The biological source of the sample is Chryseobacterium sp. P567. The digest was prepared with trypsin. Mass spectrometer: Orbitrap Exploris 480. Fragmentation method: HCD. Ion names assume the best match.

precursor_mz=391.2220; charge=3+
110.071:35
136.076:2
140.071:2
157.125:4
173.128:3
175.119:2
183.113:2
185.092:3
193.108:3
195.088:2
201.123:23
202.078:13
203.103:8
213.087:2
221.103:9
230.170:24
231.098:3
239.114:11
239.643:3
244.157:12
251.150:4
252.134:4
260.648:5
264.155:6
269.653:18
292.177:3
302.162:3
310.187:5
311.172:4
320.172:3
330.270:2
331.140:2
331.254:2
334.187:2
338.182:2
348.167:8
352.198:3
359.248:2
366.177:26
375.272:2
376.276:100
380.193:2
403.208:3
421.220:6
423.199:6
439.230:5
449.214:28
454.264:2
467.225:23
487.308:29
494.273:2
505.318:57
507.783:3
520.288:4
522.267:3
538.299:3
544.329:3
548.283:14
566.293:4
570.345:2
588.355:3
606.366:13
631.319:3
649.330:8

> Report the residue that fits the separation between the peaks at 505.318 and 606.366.
The two peaks differ by 101.048; this matches threonine (T), residue mass 101.048.

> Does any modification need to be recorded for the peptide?
Yes, the peptide has a TMT 6/10/11-plex tag on K8.

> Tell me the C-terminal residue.
Lysine (K)

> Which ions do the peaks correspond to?
y1 at 376.276 | y2 at 505.318 | immonium H at 110.071 | y2-H2O at 487.308 | b4-H2O at 449.214 | b3 at 366.177 | cleaved tag at 230.170 | b4 at 467.225 | a2 at 201.123 | b5-H2O at 548.283 | y3 at 606.366 | y2-H2O++ at 244.157 | internal-HT at 239.114 | internal-HT-H2O at 221.103 | internal-TE-CO at 203.103 | b6-H2O at 649.330 | b3-H2O at 348.167 | a4 at 439.230 | b5 at 566.293 | internal-LH at 251.150 | a5 at 538.299 | internal-TE at 231.098 | y3-H2O at 588.355 | internal-LHT at 352.198 | y1-NH3 at 359.248 | a3 at 338.182 | internal-LHT-H2O at 334.187 | internal-TE-H2O at 213.087

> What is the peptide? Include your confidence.
DLHTVTEK[+229.1629]
P(correct): 99%

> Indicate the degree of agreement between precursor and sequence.
-0.5 ppm, based on a calculated m/z of 391.2222.

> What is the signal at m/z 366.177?
m/z 366.177 is due to b3, that is, the first 3 residues (DLH), charge 1+.

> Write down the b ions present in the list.
b3, b4 and b5.